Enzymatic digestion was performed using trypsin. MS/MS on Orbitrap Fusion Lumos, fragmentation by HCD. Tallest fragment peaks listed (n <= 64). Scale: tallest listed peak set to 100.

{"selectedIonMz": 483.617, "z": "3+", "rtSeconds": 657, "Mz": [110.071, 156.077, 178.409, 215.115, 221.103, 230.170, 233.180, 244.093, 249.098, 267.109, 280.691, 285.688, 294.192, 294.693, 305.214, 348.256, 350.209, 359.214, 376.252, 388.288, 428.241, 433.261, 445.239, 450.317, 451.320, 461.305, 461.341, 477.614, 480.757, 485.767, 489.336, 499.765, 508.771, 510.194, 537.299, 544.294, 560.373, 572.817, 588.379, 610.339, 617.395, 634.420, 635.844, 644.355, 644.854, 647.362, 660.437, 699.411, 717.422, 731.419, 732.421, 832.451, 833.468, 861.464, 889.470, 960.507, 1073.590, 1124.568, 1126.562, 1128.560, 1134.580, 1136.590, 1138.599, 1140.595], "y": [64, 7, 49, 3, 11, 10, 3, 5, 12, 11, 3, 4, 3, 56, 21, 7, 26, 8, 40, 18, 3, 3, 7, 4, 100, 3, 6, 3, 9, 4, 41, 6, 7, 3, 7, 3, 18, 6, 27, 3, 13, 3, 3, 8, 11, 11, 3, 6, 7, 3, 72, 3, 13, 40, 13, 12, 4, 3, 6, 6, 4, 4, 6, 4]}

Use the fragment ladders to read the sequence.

Precursor record: m/z 483.617 | charge 3+ | neutral mass 1447.829 Da.

y ions: C-terminus first, starting mass water plus a proton (19.018):
y1 451.320: +432.302 = K(+304.21)
y2 588.379: +137.059 = H
y3 717.422: +129.043 = E
y4 832.451: +115.029 = D
y5 889.470: +57.019 = G
y6 960.507: +71.037 = A
y7 1073.590: +113.083 = L/I
How far from the last y ion to MH+? 375.25 = A with the terminal +304.21

The b ladder begins at 1.007 (a proton) and is read from the N-terminus:
b1 376.252: +375.245 = A with the terminal +304.21
b2 489.336: +113.084 = L/I
b3 560.373: +71.037 = A
b4 617.395: +57.022 = G
b5 732.421: +115.026 = D
b6 861.464: +129.043 = E
From the last b ion up to MH+ less water: 569.36 = maybe H + K(+304.21); order not shown

The peptide in the match is (+304.21)-AIAGDEHK(+304.21), at 1447.828 Da by calculation. Note that the steps do not separate L from I.

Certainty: 99%
Peak identities: immonium H = 110.071; AGD internal = 244.093; EH-H2O internal = 249.098; EH internal = 267.109; y2 2+ = 294.693; cleaved tag = 305.214; a1 = 348.256; y3-H2O 2+ = 350.209; y3 2+ = 359.214; b1 = 376.252; y5 2+ = 445.239; y1 = 451.320; a2 = 461.341; parent-H2O 3+ = 477.614; y6 2+ = 480.757; b2 = 489.336; b7 2+ = 499.765; y7 2+ = 537.299; b3 = 560.373; y2 = 588.379; b4 = 617.395; y3-H2O = 699.411; y3 = 717.422; b5 = 732.421; y4 = 832.451; a6 = 833.468; b6 = 861.464; y5 = 889.470; y6 = 960.507; y7 = 1073.590